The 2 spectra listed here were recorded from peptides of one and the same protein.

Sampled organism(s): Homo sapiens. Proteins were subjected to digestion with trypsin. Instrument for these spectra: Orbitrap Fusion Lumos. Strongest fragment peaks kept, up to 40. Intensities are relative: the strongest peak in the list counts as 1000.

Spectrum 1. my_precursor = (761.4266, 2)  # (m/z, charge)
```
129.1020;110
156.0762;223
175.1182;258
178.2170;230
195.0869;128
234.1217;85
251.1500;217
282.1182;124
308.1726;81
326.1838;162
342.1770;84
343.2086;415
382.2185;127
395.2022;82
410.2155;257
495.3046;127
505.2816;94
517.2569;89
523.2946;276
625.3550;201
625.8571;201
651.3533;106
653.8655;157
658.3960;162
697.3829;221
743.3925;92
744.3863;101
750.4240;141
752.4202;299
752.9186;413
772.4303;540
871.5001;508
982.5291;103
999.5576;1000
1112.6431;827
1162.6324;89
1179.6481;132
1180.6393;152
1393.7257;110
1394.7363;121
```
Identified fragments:
175.12 y1 +R
343.21 y3 +PA
772.43 y7
871.50 y8 +V
999.56 y9 +Q
1112.64 y10 +L
625.36 y11²⁺ +H
653.87 y12²⁺ +G
697.38 y13²⁺ +S
410.22 b4
523.29 b5 +L
651.35 b6 +Q
750.42 b7 +V
1179.65 b11
326.18 y3-NH3
982.53 y9-NH3
382.22 a4
495.30 a5
752.42 precursor-H2O²⁺
752.92 precursor-NH3²⁺
195.09 int(GH)
251.15 int(HL)
282.12 int(SGH)
308.17 int(GHL)
342.18 int(QVN)
395.20 int(SGHL)
625.86 y11²⁺ M+1
Peptide: KSGHLQVNTTLPAR
Confidence: 99%

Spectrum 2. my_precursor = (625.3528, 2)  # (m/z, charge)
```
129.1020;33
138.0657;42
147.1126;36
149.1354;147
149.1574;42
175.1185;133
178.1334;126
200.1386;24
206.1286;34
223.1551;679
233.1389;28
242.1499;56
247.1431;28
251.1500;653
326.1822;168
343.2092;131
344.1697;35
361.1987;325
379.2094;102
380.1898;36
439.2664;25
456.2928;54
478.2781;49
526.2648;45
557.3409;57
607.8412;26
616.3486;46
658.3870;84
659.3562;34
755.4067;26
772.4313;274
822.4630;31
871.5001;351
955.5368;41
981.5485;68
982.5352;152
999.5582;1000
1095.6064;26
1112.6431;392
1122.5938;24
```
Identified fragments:
175.12 y1 +R
343.21 y3 +PA
456.29 y4 +L
557.34 y5 +T
658.39 y6 +T
772.43 y7 +N
871.50 y8 +V
999.56 y9 +Q
1112.64 y10 +L
251.15 b2 +HL
379.21 b3 +Q
478.28 b4 +V
326.18 y3-NH3
439.27 y4-NH3
755.41 y7-NH3
981.55 y9-H2O
982.54 y9-NH3
1095.61 y10-NH3
233.14 b2-H2O
361.20 b3-H2O
223.16 a2
616.35 precursor-H2O²⁺
242.15 int(LQ)
Peptide: HLQVNTTLPAR
Confidence: 99%

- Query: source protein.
  RPE-retinal G protein-coupled receptor (RGR, P47804).

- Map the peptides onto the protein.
  KSGHLQVNTTLPAR (205-218), HLQVNTTLPAR (208-218).

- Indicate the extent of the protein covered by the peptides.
  14/291 residues (5%).